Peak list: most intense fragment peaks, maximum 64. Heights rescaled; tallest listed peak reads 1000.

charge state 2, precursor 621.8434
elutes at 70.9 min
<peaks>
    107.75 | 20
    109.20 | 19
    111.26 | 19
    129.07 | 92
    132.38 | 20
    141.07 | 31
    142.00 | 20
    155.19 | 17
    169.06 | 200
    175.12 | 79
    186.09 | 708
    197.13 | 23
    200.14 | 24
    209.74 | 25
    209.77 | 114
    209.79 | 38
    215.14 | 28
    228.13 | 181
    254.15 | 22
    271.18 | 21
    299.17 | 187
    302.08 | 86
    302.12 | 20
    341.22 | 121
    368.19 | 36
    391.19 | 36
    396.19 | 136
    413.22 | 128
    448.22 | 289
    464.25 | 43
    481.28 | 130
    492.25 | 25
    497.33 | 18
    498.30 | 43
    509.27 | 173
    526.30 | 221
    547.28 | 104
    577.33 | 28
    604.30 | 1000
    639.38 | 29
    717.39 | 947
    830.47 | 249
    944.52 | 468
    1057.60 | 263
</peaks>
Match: GQLNIIGVGSER
Probability: 99%
Molecular formula: C52H91N17O18
Calculated monoisotopic mass: 1241.6728 Da
Error: -0.4 ppm
Bond coverage: 9 of 11
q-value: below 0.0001
Measured neutral mass: 1241.672 Da
Marked peaks:
mz,ion
175.12,y1
391.19,y3
448.22,y4
547.28,y5
604.30,y6
717.39,y7
830.47,y8
944.52,y9
1057.60,y10
186.09,b2
299.17,b3
413.22,b4
526.30,b5
639.38,b6
464.25,y9-NH3²⁺
169.06,b2-NH3
396.19,b4-NH3
509.27,b5-NH3
271.18,a3
498.30,a5
200.14,LN-CO internal
228.13,LN internal
341.22,LNI internal

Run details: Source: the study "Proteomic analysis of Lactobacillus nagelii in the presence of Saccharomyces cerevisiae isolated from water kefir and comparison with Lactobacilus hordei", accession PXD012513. Sample details: organism: Liquorilactobacillus hordei; strain: TMW 1.1822; material: whole culture cells; treatment: none (single culture); time: 10 hour; medium: water kefir medium. Digestion protease: trypsin. Spectra were recorded on Q Exactive HF using HCD fragmentation.